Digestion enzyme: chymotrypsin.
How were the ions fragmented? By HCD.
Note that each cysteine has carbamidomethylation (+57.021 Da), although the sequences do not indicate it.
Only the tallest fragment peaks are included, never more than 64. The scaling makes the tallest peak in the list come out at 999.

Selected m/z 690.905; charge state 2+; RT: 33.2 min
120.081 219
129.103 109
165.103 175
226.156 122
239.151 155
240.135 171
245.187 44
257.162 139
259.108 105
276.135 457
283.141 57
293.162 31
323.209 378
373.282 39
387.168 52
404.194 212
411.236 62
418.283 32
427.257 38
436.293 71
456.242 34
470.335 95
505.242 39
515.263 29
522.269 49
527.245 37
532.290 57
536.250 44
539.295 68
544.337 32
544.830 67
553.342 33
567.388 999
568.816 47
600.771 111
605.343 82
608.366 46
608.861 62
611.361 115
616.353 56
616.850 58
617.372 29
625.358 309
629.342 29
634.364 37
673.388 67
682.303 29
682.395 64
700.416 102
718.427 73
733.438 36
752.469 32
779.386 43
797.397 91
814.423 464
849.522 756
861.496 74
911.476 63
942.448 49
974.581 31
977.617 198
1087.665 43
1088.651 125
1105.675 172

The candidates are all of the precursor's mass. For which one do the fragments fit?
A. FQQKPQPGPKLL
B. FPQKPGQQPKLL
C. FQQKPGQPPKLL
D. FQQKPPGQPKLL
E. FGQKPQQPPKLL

C. Matched fragment ions of the b and y series: 17 for A, 8 for B, 19 for C, 17 for D and 10 for E.

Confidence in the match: 99%
Marked peaks:
ion	m/z
y2	245.187
y3	373.282
y4	470.335
y5	567.388
y7	752.469
y8	849.522
y9	977.617
y10	1105.675
y10^2	553.342
y11^2	617.372
b2	276.135
b3	404.194
b4	532.290
b5	629.342
b7	814.423
b8	911.476
b8^2	456.242
b10^2	568.816
b11^2	625.358
y10-NH3	1088.651
y10-NH3^2	544.830
y11-NH3^2	608.861
b2-NH3	259.108
b3-NH3	387.168
b4-NH3	515.263
b7-NH3	797.397
b11-H2O^2	616.353
b11-NH3^2	616.850
parent-NH3^2	682.395
internal KP	226.156
internal QK	257.162
internal PGQ	283.141
internal PPK	323.209
internal QKPG	411.236
internal PPKL	436.293
internal PGQPPK	605.343
immonium F	120.081